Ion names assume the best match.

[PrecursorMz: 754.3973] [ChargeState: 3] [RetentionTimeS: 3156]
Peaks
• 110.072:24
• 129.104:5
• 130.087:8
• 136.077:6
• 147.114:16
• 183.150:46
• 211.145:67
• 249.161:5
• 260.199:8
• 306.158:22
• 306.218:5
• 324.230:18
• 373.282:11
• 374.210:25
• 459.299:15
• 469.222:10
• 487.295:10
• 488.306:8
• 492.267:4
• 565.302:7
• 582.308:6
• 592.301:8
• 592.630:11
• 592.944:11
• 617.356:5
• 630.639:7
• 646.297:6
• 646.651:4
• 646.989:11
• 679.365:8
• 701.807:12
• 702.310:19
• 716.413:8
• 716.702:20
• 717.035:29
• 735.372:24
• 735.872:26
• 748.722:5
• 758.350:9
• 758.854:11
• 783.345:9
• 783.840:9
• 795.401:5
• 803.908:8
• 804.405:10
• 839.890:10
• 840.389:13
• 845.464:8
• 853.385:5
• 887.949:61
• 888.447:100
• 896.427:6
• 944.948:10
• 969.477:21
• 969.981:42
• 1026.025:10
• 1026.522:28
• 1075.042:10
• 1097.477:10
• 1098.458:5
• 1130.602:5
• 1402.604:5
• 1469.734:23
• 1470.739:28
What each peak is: 147.114: y1, 260.199: y2, 373.282: y3, 488.306: y4, 617.356: y5, 845.464: y7, 565.302: y9++, 1469.734: y12, 735.372: y12++, 803.908: y13++, 887.949: y15++, 969.477: y16++, 1026.025: y17++, 716.702: y18+++, 211.145: b2, 324.230: b3, 487.295: b4, 944.948: b16++, 129.104: y1-H2O, 130.087: y1-NH3, 306.218: b3-H2O, 183.150: a2, 459.299: a4, 748.722: p-NH3+++, 306.158: int PAH, 374.210: int PLY, 469.222: int YPAH, 646.297: int PAHPQD, 679.365: int PLYPAH, 110.072: immonium H, 136.077: immonium Y, 717.035: y18+++ isotope, 735.872: y12++ isotope, 804.405: y13++ isotope, 888.447: y15++ isotope, 969.981: y16++ isotope, 1470.739: y12 isotope
Peptide: LPLYPAHPQDFHEVEDLIK [confident]
Modifications: none; Chemical formula: C106H157N25O30; Theoretical neutral mass: 2260.1528 Da; Precursor error: +7.6 ppm; Organism: Homo sapiens; Precursor neutral mass: 2260.170 Da

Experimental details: The sample material stems from Homo sapiens. Fragmentation method: HCD.